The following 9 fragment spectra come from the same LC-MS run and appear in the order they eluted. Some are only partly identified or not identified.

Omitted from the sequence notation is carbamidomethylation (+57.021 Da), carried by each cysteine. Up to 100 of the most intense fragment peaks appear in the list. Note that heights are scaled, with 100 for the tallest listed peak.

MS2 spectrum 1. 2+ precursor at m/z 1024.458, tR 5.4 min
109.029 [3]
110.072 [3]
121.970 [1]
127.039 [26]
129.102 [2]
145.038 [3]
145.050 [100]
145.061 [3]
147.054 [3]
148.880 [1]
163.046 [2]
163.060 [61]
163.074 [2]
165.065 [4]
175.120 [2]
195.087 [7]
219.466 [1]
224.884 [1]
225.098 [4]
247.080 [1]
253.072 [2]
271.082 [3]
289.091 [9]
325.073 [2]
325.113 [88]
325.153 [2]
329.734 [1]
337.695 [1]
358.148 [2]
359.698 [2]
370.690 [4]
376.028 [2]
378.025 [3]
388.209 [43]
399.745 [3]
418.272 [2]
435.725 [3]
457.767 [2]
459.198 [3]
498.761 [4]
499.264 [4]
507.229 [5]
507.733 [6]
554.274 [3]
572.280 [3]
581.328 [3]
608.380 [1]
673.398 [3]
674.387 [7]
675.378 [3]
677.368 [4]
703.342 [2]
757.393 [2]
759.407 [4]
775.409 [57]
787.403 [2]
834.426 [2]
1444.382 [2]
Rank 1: unidentified
Measured neutral mass: 2046.901 Da

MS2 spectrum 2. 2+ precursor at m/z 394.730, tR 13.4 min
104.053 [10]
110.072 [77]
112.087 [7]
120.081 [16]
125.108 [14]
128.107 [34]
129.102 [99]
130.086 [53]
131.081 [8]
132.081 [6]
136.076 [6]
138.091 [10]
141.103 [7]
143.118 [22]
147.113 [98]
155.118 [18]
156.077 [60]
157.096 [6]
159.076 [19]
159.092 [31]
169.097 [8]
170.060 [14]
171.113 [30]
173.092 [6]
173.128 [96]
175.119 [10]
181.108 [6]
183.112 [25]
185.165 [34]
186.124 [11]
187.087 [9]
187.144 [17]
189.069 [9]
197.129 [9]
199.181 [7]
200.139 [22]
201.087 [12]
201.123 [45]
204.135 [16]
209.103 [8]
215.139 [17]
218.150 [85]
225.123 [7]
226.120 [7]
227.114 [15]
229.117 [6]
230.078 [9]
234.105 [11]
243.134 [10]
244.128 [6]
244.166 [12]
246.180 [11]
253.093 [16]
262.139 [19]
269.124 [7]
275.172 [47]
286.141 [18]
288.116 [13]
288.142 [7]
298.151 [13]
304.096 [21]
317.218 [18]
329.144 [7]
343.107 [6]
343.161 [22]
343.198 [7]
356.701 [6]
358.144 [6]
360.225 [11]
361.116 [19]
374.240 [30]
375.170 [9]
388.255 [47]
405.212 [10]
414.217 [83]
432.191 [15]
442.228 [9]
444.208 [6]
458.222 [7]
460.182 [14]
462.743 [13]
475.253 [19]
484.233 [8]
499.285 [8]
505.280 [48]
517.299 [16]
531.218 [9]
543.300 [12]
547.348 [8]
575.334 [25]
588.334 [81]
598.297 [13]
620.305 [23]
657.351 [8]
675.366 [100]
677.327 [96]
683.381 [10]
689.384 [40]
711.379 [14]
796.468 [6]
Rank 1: LSAELGAK
Confidence: confident, 99%
Protein's organism: Chlamydomonas reinhardtii; Measured neutral mass: 787.445 Da
Labelled peaks: 129.102: y1-H2O+, 130.086: y1-NH3+, 147.113: y1+, 173.128: a2+, 183.112: b2-H2O+, 200.139: y2-H2O+, 201.123: b2+, 218.150: y2+, 244.166: a3+, 275.172: y3+, 288.116: internal-SAE, 388.255: y4+, 499.285: y5-H2O+, 517.299: y5+, 588.334: y6+, 657.351: y7-H2O+, 675.366: y7+

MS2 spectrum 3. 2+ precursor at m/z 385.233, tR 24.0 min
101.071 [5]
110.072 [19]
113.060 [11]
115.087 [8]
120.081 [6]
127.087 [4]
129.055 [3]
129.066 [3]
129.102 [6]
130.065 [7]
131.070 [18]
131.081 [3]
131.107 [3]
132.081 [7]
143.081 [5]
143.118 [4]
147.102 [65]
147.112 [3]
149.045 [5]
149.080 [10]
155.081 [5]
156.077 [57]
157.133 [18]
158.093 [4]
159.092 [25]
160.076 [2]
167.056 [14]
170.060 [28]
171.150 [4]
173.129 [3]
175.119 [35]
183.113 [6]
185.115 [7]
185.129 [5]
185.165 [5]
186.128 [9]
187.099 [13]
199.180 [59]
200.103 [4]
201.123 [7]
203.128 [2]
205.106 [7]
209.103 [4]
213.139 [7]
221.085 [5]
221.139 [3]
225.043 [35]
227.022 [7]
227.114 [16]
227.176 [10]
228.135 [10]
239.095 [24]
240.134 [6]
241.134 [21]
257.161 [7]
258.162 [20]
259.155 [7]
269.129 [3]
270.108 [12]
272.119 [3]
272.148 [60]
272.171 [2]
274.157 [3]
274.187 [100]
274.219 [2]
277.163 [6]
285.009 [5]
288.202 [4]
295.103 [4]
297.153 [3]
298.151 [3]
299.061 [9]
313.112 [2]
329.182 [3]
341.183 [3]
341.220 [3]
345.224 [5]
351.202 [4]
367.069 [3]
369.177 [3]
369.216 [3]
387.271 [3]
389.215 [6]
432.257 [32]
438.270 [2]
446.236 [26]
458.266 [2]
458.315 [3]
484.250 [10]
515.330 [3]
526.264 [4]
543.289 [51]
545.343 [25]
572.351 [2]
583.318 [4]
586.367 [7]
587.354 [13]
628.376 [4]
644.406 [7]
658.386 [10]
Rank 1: LLPGDVR
Confidence: fairly confident, 85%
Measured neutral mass: 768.451 Da
Labelled peaks: 158.093: y1-NH3+, 175.119: y1+, 199.180: a2+, 227.176: b2+, 257.161: y2-NH3+, 270.108: internal-PGD, 272.148: y5++, 274.187: y2+, 369.177: internal-PGDV, 389.215: y3+, 446.236: y4+, 526.264: y5-NH3+, 543.289: y5+

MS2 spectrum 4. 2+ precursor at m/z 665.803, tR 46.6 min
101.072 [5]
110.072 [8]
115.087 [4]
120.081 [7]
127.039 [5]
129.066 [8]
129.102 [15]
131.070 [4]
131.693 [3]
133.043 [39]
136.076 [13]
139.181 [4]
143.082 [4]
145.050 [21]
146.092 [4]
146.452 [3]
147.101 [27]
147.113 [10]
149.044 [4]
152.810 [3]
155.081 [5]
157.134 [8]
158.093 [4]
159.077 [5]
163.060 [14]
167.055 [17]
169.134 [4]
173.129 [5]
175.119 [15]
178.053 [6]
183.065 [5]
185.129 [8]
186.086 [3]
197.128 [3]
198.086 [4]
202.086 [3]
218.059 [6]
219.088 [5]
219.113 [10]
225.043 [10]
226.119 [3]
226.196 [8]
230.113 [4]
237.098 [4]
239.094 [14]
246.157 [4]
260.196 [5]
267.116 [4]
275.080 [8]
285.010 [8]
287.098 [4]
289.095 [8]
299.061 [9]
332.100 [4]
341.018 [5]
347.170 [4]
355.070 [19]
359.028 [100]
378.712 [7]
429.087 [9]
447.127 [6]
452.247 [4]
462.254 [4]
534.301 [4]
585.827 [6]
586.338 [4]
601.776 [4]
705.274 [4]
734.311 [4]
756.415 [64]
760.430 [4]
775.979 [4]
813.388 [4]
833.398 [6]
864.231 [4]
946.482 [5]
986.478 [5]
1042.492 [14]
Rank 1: GACGGGDPGGLWAR
Confidence: tentative, 60%
Measured neutral mass: 1329.591 Da
Labelled peaks: 101.072: a2+, 129.066: b2+, 133.043: imm C(cam), 158.093: y1-NH3+, 175.119: y1+, 246.157: y2+, 289.095: b3+, 378.712: y7++, 601.776: y12++, 756.415: y7+

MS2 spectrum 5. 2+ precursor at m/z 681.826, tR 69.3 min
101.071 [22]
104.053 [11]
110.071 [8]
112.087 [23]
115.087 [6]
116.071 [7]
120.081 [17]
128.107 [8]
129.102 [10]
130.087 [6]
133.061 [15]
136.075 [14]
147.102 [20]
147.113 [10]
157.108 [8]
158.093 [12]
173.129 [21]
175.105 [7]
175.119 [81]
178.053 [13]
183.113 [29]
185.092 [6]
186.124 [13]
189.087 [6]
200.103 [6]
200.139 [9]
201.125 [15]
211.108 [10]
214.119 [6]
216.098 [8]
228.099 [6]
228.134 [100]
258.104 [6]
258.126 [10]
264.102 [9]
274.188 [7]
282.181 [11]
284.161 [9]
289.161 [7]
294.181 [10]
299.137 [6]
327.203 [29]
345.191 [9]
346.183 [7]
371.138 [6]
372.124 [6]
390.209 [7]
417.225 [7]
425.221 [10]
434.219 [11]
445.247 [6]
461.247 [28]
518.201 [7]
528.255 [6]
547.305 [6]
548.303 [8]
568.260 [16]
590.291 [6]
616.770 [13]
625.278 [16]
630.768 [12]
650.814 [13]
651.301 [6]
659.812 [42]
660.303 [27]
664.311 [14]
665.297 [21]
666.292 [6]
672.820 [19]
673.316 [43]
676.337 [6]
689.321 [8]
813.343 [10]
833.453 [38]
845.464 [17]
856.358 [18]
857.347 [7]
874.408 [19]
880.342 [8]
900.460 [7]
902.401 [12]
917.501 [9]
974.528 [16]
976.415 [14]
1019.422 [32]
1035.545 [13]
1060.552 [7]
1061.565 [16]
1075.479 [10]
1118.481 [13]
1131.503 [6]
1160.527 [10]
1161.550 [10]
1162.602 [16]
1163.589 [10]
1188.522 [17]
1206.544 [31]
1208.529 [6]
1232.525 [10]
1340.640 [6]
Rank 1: unidentified
Measured neutral mass: 1361.637 Da

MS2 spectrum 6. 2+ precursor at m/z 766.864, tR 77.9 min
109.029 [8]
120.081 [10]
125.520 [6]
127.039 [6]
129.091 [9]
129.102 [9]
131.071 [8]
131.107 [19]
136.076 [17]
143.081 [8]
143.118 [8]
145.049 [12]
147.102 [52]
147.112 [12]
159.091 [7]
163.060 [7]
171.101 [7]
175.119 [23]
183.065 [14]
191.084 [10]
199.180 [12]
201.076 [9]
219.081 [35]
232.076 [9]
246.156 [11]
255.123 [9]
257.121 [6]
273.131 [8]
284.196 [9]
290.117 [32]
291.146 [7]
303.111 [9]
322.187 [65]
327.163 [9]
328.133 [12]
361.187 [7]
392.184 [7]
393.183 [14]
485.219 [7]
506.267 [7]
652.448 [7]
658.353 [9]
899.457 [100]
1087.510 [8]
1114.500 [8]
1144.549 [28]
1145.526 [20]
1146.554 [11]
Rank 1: SMAVGGMPGSPSGLER
Confidence: fairly confident, 90%
Protein's organism: Chlamydomonas reinhardtii; Measured neutral mass: 1531.713 Da
Labelled peaks: 175.119: y1+, 191.084: a2+, 219.081: b2+, 290.117: b3+, 485.219: b6-H2O+, 658.353: y6+, 899.457: y9+, 1087.510: y11+, 1144.549: y12+

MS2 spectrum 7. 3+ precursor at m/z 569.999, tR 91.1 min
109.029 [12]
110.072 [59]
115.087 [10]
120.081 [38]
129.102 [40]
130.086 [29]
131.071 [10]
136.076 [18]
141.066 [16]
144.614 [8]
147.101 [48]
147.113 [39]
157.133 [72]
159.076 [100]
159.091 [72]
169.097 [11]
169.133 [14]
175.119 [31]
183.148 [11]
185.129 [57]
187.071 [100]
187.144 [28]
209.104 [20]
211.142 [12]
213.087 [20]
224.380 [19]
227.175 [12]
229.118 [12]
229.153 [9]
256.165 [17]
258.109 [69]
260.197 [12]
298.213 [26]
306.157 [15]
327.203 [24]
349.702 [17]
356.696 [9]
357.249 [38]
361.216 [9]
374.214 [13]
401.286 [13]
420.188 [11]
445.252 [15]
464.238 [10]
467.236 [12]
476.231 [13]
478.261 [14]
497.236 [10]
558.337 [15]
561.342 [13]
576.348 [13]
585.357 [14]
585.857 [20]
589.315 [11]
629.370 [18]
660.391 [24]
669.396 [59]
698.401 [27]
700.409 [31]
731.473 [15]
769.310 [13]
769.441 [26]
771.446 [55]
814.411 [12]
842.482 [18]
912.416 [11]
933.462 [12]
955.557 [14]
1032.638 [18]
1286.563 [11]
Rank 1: DAALPAHTSIFVKPIK
Confidence: confident, 99%
Protein's organism: Chlamydomonas reinhardtii; Measured neutral mass: 1706.975 Da
Labelled peaks: 110.072: imm H, 120.081: imm F, 129.102: y1-H2O+, 130.086: y1-NH3+, 147.113: y1+, 159.076: a2+, 187.071: b2+, 256.165: internal-AAL, 258.109: b3+, 260.197: y2+, 306.157: internal-PAH, 357.249: y3+, 576.348: y10-H2O++, 585.357: y10++, 585.857: y10++ 13C, 660.391: y12-H2O++, 669.396: y12++, 731.473: y6+, 1032.638: y9+

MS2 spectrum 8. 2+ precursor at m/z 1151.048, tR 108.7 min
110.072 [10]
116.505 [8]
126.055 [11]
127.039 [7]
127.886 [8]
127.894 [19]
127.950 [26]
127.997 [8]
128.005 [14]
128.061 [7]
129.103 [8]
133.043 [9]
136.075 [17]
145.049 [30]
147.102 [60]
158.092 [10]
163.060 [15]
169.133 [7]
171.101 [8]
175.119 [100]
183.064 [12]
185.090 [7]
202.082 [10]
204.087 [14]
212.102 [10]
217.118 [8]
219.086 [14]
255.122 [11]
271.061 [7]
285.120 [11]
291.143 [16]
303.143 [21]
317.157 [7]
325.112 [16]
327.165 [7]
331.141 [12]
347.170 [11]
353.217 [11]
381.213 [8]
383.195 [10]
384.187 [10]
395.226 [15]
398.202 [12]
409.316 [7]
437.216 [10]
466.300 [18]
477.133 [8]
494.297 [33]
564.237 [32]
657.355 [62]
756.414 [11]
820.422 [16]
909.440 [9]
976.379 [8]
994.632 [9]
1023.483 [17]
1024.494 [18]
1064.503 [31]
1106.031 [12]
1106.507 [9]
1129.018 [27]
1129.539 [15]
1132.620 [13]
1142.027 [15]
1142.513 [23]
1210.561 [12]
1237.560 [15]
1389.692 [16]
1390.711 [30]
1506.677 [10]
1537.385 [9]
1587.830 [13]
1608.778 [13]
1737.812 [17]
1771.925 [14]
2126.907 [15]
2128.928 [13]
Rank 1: YREDETTQTLPTANIMFDR
Confidence: fairly confident, 85%
Protein's organism: Chlamydomonas reinhardtii; Measured neutral mass: 2300.081 Da
Labelled peaks: 136.075: imm Y, 158.092: y1-NH3+, 175.119: y1+, 303.143: b2-NH3+, 384.187: internal-PTAN, 437.216: y3+, 564.237: b4+, 1064.503: y9+, 1142.027: precursor-H2O++, 1142.513: precursor-NH3++, 1237.560: b10+, 1389.692: y12-NH3+, 1506.677: b13+, 1608.778: y14+, 1737.812: y15+

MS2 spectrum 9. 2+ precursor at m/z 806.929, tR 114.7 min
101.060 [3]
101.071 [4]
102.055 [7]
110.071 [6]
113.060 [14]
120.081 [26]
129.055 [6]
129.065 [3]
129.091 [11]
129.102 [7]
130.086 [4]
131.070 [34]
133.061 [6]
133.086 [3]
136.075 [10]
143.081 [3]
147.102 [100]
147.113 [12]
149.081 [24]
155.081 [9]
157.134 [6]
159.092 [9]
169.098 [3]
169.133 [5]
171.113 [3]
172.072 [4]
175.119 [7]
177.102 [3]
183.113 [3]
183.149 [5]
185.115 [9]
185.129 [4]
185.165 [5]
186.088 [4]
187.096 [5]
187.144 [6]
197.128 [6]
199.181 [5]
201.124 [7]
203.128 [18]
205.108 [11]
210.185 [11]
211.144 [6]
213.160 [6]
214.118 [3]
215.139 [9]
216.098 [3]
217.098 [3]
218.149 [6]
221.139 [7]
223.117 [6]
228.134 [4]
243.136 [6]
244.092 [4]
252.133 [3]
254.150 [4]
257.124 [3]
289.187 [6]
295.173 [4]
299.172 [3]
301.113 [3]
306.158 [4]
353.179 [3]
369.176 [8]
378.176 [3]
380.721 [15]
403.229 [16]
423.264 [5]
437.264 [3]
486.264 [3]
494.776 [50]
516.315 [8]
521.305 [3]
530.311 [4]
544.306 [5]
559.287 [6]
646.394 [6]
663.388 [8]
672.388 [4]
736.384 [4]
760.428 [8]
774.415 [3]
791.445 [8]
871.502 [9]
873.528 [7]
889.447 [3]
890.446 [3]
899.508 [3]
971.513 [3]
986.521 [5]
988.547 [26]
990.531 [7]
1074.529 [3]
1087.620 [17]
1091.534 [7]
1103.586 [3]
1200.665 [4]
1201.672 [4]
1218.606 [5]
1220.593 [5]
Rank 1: no reliable match
Measured neutral mass: 1611.843 Da

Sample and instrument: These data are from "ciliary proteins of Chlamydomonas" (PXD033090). The sample is from Chlamydomonas reinhardtii. The study asks how different transition zone proteins control the protein composition of cilia in Chlamydomonas reinhardtii. Cilia were isolated from wild type and three transition zone mutants (tctn1, cep290, nphp4) and profiled by label-free proteomics. Sample details: strain: 21gr (CC-1690, mt+); genotype: wild type; material: cilia. Digestion was done with trypsin. Spectra from Q Exactive HF, fragmentation method HCD.